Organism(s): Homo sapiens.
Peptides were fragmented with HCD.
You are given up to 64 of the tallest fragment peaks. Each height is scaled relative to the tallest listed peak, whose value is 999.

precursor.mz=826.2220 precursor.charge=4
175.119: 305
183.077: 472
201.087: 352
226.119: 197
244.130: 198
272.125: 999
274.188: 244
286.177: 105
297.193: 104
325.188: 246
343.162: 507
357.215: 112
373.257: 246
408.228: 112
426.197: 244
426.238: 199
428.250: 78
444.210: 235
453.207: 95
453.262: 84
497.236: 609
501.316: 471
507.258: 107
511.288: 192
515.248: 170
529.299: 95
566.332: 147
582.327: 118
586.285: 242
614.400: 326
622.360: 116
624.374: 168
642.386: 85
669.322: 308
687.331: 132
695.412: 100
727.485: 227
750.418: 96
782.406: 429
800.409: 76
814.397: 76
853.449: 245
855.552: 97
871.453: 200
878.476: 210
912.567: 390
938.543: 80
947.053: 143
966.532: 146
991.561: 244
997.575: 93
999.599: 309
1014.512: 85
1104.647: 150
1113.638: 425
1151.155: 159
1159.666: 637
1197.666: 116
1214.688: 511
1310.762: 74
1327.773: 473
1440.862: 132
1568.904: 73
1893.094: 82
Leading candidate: (ac)-SAAATAATLALPAGVTPVQQILTNSGQLLQVVR [99%]
Modified residues: acetylation on the N-terminus
Elemental formula: C145H249N41O46
Calculated monoisotopic mass: 3300.8405 Da
Explained intensity: 83%
Measured neutral mass: 3300.859 Da
Annotated peaks:
175.119: 305 "y1"
183.077: 472 "b2-H2O"
201.087: 352 "b2"
226.119: 197 "PAG internal"
244.130: 198 "a3"
272.125: 999 "b3"
274.188: 244 "y2"
286.177: 105 "ATL internal"
297.193: 104 "unassigned"
325.188: 246 "PVQ internal"
343.162: 507 "b4"
357.215: 112 "AATL internal"
373.257: 246 "y3"
408.228: 112 "unassigned"
426.197: 244 "b5-H2O"
426.238: 199 "TPVQ internal"
428.250: 78 "unassigned"
444.210: 235 "b5"
453.207: 95 "unassigned"
453.262: 84 "unassigned"
497.236: 609 "b6-H2O"
501.316: 471 "y4"
507.258: 107 "unassigned"
511.288: 192 "unassigned"
515.248: 170 "b6"
529.299: 95 "unassigned"
566.332: 147 "PVQQI internal"
582.327: 118 "unassigned"
586.285: 242 "b7"
614.400: 326 "y5"
622.360: 116 "unassigned"
624.374: 168 "unassigned"
642.386: 85 "unassigned"
669.322: 308 "b8-H2O"
687.331: 132 "b8"
695.412: 100 "unassigned"
727.485: 227 "y6"
750.418: 96 "unassigned"
782.406: 429 "b9-H2O"
800.409: 76 "unassigned"
814.397: 76 "unassigned"
853.449: 245 "b10-H2O"
855.552: 97 "y7"
871.453: 200 "b10"
878.476: 210 "unassigned"
912.567: 390 "y8"
938.543: 80 "y17-NH3++"
947.053: 143 "y17++"
966.532: 146 "b11-H2O"
991.561: 244 "unassigned"
997.575: 93 "y18++"
999.599: 309 "y9"
1014.512: 85 "unassigned"
1104.647: 150 "unassigned"
1113.638: 425 "y10"
1151.155: 159 "y22-NH3++"
1159.666: 637 "y22++"
1197.666: 116 "y11-NH3"
1214.688: 511 "y11"
1310.762: 74 "unassigned"
1327.773: 473 "y12"
1440.862: 132 "y13"
1568.904: 73 "y14"
1893.094: 82 "y17"